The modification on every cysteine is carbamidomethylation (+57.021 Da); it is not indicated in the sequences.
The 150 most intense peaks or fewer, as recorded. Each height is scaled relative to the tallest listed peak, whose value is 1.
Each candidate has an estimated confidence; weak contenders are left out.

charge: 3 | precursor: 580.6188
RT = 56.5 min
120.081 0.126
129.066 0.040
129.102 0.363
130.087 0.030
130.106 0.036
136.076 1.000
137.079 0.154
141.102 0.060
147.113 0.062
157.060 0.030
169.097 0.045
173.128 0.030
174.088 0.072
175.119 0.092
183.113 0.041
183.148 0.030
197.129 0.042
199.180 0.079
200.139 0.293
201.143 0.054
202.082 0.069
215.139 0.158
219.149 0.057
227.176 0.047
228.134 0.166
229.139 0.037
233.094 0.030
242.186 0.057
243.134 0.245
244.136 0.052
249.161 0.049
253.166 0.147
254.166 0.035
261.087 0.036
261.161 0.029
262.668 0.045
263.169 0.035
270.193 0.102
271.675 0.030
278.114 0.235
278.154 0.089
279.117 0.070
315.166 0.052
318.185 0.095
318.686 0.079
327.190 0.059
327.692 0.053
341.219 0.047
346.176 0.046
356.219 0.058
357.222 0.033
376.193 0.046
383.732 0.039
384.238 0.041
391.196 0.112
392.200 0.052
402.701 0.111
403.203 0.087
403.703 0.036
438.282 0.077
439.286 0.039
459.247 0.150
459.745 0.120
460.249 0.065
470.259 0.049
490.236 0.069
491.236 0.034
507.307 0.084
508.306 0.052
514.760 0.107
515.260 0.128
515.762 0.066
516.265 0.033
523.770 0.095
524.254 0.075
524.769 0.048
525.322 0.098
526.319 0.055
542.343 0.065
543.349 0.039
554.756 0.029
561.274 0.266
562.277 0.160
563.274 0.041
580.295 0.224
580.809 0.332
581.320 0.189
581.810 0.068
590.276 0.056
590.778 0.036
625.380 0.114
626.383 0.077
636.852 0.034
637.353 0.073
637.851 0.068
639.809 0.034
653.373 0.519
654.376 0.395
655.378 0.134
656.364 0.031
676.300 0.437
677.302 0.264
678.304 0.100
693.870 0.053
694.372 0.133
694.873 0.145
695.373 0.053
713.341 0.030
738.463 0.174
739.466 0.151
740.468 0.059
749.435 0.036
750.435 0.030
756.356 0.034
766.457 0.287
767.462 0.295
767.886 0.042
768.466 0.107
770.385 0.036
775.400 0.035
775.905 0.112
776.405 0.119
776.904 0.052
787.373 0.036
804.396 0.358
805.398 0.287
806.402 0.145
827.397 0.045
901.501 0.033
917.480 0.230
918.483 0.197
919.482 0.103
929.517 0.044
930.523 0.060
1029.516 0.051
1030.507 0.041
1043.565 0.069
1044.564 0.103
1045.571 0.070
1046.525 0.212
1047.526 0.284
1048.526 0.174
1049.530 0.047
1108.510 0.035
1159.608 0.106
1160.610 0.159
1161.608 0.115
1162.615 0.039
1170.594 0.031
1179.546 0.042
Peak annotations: 147.113 y1 +K | 278.154 y2 +M | 756.356 y6 | 827.397 y7 +A | 1108.510 y10 +SGH | 554.756 y10^2 | 1179.546 y11 +A | 590.276 y11^2 | 639.809 y12^2 +V | 713.341 y13^2 +F | 202.082 b2 +NS | 315.166 b3 +L | 129.102 y1-H2O | 130.087 y1-NH3 | 804.396 y15-H2O^2 | 174.088 a2 | 120.081 imm(F) | 136.076 imm(Y) | 130.106 y1-H2O isotope | 137.079 imm(Y) isotope | 590.778 y11^2 isotope
ID: NSLFVASGHASLYDMK
Probability: 99%
PTMs: none
Molecular formula: C77H118N20O24S
Explained intensity: 17%
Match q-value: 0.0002
Taxon: Dicentrarchus labrax
Measured neutral mass: 1738.835 Da

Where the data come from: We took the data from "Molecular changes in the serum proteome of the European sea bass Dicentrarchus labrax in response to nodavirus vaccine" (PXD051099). The sample analysed here came from Dicentrarchus labrax. Recorded for this sample: material: blood serum. Peptides were produced with trypsin as the protease. The instrument used was Orbitrap Exploris 480.